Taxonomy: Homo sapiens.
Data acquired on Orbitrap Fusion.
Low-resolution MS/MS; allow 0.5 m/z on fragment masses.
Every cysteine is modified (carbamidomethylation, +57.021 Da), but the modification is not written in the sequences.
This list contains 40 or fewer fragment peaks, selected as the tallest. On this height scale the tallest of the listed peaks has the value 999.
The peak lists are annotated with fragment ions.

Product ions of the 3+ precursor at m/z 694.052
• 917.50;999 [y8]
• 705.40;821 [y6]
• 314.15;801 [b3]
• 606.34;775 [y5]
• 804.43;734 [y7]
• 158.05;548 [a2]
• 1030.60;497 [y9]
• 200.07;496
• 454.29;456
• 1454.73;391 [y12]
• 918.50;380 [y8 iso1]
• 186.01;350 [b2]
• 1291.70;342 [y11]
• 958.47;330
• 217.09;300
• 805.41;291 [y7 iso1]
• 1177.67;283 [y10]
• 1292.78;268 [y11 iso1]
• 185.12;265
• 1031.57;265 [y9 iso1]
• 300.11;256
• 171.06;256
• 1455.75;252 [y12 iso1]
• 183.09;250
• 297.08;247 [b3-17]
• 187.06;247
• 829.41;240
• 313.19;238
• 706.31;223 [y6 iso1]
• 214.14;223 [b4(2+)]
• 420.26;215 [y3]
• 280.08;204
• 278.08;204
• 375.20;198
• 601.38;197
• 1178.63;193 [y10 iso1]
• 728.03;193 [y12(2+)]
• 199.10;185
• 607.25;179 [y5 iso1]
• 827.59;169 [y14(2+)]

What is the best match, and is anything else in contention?
NAQLAQYNFILVVGEK[Label:13C(6)15N(2)]EK[Label:13C(6)15N(2)] (near certain)

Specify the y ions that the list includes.
y3, y5, y6, y7, y8, y9, y10, y11, y12 and y14.

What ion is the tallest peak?
For m/z 917.50, the assignment is y8: the last 8 residues (LVVGEKEK), charge 1+.